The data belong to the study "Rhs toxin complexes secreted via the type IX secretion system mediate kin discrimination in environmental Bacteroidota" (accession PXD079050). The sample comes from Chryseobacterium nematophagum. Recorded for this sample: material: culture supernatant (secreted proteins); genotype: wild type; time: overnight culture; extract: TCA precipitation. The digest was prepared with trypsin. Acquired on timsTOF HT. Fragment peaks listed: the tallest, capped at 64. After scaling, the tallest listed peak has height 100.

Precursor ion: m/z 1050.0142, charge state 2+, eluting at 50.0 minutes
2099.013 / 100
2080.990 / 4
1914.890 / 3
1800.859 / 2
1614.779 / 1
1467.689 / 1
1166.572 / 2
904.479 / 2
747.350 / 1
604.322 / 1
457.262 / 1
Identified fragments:
y(9) 904.479
y(11) +FD 1166.572
y(14) +DSV 1467.689
y(15) +F 1614.779
y(16) +W 1800.859
y(17) +N 1914.890
b(6) 747.350
precursor 2099.013
Call: IANWFDSVFDSASESKAPK (confidence 90%)
Calculated monoisotopic mass: 2098.0007 Da; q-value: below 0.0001; From protein: RHS repeat-associated core domain-containing protein (D1632_15395, A0A3M7L9P9); Residues: 959-977; Protein's organism: Chryseobacterium nematophagum; Measured neutral mass: 2098.014 Da; Stretches of unproven order: I1-A2, S7-V8, F9-D10, S11-K19